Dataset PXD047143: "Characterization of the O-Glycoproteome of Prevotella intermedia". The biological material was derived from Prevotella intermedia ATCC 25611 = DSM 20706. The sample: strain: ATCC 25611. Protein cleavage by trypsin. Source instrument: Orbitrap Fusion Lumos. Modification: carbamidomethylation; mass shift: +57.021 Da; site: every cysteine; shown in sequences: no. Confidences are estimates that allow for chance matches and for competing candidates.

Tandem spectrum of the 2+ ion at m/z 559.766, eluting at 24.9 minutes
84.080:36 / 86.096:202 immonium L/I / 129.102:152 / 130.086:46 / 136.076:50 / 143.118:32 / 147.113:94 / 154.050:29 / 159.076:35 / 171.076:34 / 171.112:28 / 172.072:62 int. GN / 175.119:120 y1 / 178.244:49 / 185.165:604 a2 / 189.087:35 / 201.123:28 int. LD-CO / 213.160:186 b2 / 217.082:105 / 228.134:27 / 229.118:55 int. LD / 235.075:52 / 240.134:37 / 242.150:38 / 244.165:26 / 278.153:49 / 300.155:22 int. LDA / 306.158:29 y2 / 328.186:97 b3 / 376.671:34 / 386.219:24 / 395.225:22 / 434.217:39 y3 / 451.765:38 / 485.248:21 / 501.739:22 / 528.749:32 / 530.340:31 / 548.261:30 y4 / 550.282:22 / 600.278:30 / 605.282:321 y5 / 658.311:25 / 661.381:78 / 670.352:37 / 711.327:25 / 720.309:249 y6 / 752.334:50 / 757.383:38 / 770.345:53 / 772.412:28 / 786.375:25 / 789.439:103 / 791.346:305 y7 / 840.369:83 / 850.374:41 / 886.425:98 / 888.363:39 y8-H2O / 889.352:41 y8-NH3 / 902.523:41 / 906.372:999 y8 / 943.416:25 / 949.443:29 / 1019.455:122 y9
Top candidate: VLDADGNQMR
ID confidence: 99%
Molecular formula: C44H75N15O17S; Theoretical neutral mass: 1117.5186 Da; Share of listed intensity explained: 64%; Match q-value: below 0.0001; Neutral mass: 1117.517 Da; Order not shown by the fragments: none
Apparently also in the isolation window: SEIQMNIKR/2 at m/z 559.80, with b2 217.082, y4 530.340, y5 661.381, y6 789.439, y7 902.523